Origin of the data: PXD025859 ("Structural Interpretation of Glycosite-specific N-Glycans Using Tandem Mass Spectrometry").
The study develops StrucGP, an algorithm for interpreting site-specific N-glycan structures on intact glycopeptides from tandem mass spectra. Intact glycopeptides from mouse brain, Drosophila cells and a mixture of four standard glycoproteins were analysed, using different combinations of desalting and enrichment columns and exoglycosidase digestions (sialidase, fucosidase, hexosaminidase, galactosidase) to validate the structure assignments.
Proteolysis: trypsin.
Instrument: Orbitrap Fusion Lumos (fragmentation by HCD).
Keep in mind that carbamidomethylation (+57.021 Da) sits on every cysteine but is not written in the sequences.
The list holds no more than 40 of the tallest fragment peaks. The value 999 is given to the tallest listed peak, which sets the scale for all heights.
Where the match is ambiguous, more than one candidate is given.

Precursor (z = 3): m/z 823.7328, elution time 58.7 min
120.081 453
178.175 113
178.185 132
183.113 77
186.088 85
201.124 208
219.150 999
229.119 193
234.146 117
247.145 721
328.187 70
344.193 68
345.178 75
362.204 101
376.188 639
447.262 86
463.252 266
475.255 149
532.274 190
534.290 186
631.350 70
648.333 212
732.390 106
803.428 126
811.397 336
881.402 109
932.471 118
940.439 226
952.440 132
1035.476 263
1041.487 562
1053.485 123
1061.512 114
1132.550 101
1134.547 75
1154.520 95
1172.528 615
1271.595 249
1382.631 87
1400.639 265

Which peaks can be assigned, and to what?
y4 (475.26), y5 (532.27), y7 (732.39), y8 (803.43), y9 (932.47), y10 (1061.51), y11 (1132.55), b2 (201.12), b8 (881.40), b9 (952.44), b10 (1053.49), b2-H2O (183.11), b10-H2O (1035.48), b11-H2O (1134.55)

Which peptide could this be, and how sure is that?
VTVDHAEEATVGQAEEATVGQAEK
Estimated probability: 99%
Further peaks fit a co-eluting peptide: FVEVMTEYNATQSK/2 at m/z 823.89, with y2 (234.15), b2 (247.15), y3 (362.20), b3 (376.19), y4 (463.25), y5 (534.29), y6 (648.33), y7 (811.40), y8 (940.44), y9 (1041.49), y10 (1172.53), y11 (1271.60), y12 (1400.64)